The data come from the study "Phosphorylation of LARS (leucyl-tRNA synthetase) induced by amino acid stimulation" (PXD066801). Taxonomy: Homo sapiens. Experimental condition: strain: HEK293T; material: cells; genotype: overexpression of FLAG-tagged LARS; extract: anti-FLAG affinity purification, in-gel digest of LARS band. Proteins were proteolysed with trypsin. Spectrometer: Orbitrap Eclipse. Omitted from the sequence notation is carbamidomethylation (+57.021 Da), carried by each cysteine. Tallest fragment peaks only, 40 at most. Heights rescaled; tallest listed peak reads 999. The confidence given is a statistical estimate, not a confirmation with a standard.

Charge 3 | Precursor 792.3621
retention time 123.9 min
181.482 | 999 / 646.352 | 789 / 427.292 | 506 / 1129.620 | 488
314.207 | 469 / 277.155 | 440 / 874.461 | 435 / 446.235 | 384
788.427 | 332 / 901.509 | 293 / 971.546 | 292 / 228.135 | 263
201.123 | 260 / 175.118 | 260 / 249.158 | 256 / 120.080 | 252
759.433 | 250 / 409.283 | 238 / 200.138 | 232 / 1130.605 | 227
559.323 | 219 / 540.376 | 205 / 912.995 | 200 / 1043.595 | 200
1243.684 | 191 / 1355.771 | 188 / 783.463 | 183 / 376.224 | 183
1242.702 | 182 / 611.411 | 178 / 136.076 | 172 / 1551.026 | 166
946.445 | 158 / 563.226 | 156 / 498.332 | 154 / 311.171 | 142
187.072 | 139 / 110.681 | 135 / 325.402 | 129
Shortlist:
1. IYVVDPFSECCMDISLSPSR, probability 90%
Modified residues: only the fixed ones
Elemental formula: C102H159N25O34S3
Calculated mass: 2374.0643 Da
Precursor error: +0.1 ppm
Cleavages seen: 8 of 19
From protein: Insulin receptor substrate 4 (IRS4, O14654)
Protein positions: 1045-1064
Organism: Homo sapiens
Residues the ladder does not order: I1-Y2, V4-M12, S17-S19
Annotation:
181.482 | 999 unknown / 646.352 | 789 y6 / 427.292 | 506 unknown / 1129.620 | 488 unknown
314.207 | 469 internal ISL / 277.155 | 440 b2 / 874.461 | 435 y8 / 446.235 | 384 y4
788.427 | 332 unknown / 901.509 | 293 unknown / 971.546 | 292 unknown / 228.135 | 263 unknown
201.123 | 260 unknown / 175.118 | 260 y1 / 249.158 | 256 a2 / 120.080 | 252 immonium F
759.433 | 250 y7 / 409.283 | 238 unknown / 200.138 | 232 unknown / 1130.605 | 227 unknown
559.323 | 219 y5 / 540.376 | 205 unknown / 912.995 | 200 unknown / 1043.595 | 200 unknown
1243.684 | 191 unknown / 1355.771 | 188 unknown / 783.463 | 183 unknown / 376.224 | 183 b3
1242.702 | 182 unknown / 611.411 | 178 unknown / 136.076 | 172 immonium Y / 1551.026 | 166 unknown
946.445 | 158 unknown / 563.226 | 156 unknown / 498.332 | 154 unknown / 311.171 | 142 unknown
187.072 | 139 unknown / 110.681 | 135 unknown / 325.402 | 129 unknown